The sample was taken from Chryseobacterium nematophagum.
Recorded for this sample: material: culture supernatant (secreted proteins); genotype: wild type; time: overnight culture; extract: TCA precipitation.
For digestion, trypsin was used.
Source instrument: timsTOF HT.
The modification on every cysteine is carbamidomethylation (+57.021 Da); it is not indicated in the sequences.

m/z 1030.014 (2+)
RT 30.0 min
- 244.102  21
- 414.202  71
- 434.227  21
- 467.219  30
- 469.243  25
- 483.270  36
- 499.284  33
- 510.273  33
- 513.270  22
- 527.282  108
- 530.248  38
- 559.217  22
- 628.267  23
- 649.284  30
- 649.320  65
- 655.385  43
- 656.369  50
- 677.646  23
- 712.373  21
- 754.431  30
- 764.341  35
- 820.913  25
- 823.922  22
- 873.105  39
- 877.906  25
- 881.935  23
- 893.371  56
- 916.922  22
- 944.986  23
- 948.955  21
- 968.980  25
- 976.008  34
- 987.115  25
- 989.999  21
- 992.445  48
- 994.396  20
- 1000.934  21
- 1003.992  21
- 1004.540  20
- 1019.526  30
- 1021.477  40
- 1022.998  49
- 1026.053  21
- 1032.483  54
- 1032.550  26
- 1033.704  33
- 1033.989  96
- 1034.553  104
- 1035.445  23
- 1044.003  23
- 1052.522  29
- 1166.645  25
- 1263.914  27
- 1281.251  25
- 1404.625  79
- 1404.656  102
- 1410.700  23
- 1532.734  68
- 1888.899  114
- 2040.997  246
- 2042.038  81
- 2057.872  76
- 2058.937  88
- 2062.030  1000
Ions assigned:
414.202	b4
434.227	y4
499.284	a5
527.282	b5
530.248	y5-H2O
649.320	y6
655.385	b6
764.341	y7
893.371	y8
992.445	y9
1166.645	b11
1404.656	y13
1410.700	b13
1532.734	y14
1888.899	y17
Potential peptides:
#1 AVENIKPESVVEN(+0.98)TNETGK (98%)
Calculated monoisotopic mass: 2058.0117 Da; Matched intensity: 23%; Protein's organism: Chryseobacterium nematophagum; Measured neutral mass: 2058.013 Da